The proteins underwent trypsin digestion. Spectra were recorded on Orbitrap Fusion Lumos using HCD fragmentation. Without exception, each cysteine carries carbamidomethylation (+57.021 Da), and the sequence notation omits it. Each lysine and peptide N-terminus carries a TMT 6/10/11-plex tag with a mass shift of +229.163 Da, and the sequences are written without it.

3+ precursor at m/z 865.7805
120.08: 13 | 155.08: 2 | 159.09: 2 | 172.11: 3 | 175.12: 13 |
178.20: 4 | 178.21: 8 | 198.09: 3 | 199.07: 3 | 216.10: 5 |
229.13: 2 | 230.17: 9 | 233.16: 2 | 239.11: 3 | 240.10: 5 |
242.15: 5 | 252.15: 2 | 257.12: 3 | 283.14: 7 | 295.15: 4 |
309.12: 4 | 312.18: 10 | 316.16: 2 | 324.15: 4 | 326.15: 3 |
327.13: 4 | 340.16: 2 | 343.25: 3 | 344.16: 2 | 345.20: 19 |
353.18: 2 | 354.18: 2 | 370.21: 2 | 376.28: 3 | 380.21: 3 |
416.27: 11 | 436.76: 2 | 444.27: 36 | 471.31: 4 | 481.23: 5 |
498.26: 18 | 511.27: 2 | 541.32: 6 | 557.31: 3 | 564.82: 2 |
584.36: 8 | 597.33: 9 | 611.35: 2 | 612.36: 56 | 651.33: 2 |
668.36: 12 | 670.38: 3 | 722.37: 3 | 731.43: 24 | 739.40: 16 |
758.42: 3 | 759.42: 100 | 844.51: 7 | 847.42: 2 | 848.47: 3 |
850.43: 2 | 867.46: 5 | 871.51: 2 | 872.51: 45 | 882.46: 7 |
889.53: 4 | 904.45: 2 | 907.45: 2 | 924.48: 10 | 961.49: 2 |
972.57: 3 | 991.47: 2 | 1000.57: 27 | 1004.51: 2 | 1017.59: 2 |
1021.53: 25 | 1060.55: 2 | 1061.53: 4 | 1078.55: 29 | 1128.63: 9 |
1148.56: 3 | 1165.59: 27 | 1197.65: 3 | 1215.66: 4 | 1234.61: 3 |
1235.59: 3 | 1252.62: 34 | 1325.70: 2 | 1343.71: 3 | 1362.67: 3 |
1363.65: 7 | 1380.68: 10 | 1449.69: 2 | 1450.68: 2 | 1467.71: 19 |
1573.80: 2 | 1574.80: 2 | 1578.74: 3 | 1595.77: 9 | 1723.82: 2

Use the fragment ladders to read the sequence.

The precursor is at m/z 865.7805, its charge is 3+, and its neutral mass is 2594.320 Da.

Here is the y series, read from the C-terminus and starting from water plus a proton (19.018):
y1 175.12: +156.10 = R
y2 312.18: +137.06 = H
y3 498.26: +186.08 = W
y4 597.33: +99.07 = V
y5 668.36: +71.03 = A
y6 739.40: +71.04 = A
y7 867.46: +128.06 = Q
y8 924.48: +57.02 = G
y9 1021.53: +97.05 = P
y10 1078.55: +57.02 = G
y11 1165.59: +87.04 = S
y12 1252.62: +87.03 = S
y13 1380.68: +128.06 = Q
y14 1467.71: +87.03 = S
y15 1595.77: +128.06 = Q
y16 1723.82: +128.05 = Q
From the final y ion to the full peptide (MH+): 871.51 = an unassigned stretch

Series: b; read from: N-terminus; start: a proton (1.007):
b1 345.20: +344.19 = D with the terminal +229.16
b2 444.27: +99.07 = V
b3 541.32: +97.05 = P
b4 612.36: +71.04 = A
b5 759.42: +147.06 = F
b6 872.51: +113.09 = L/I
b7 1000.57: +128.06 = Q
b8 1128.63: +128.06 = Q
b9 1215.66: +87.03 = S
b10 1343.71: +128.05 = Q
b? 1574.80: +231.09 = an unassigned stretch

The match is DVPAFLQQSQSSGPGQAAVWHR (calculated mass 2594.319 Da). Caveat: nothing in these steps tells L from I.

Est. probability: 99%
Identified fragments:
- 120.08: immonium F
- 155.08: GP internal
- 159.09: immonium W
- 175.12: y1
- 198.09: QS-H2O internal
- 216.10: QS internal
- 229.13: QQ-CO internal
- 230.17: cleaved tag
- 242.15: LQ internal
- 257.12: QQ internal
- 283.14: PGQ internal
- 295.15: y2-NH3
- 312.18: y2
- 316.16: PAF internal
- 324.15: WH internal
- 326.15: QQS-H2O internal
- 340.16: GPGQ internal
- 344.16: QQS internal
- 345.20: b1
- 354.18: PGQA internal
- 370.21: LQQ internal
- 416.27: a2
- 444.27: b2
- 481.23: y3-NH3
- 498.26: y3
- 511.27: y9++
- 541.32: b3
- 557.31: PAFLQ internal
- 584.36: a4
- 597.33: y4
- 612.36: b4
- 651.33: y5-NH3
- 668.36: y5
- 722.37: y6-NH3
- 731.43: a5
- 739.40: y6
- 759.42: b5
- 844.51: a6
- 850.43: y7-NH3
- 867.46: y7
- 872.51: b6
- 907.45: y8-NH3
- 924.48: y8
- 972.57: a7
- 1000.57: b7
- 1004.51: y9-NH3
- 1021.53: y9
- 1061.53: y10-NH3
- 1078.55: y10
- 1128.63: b8
- 1148.56: y11-NH3
- 1165.59: y11
- 1197.65: b9-H2O
- 1215.66: b9
- 1234.61: y12-H2O
- 1235.59: y12-NH3
- 1252.62: y12
- 1325.70: b10-H2O
- 1343.71: b10
- 1362.67: y13-H2O
- 1363.65: y13-NH3
- 1380.68: y13
- 1449.69: y14-H2O
- 1450.68: y14-NH3
- 1467.71: y14
- 1574.80: b13
- 1578.74: y15-NH3
- 1595.77: y15
- 1723.82: y16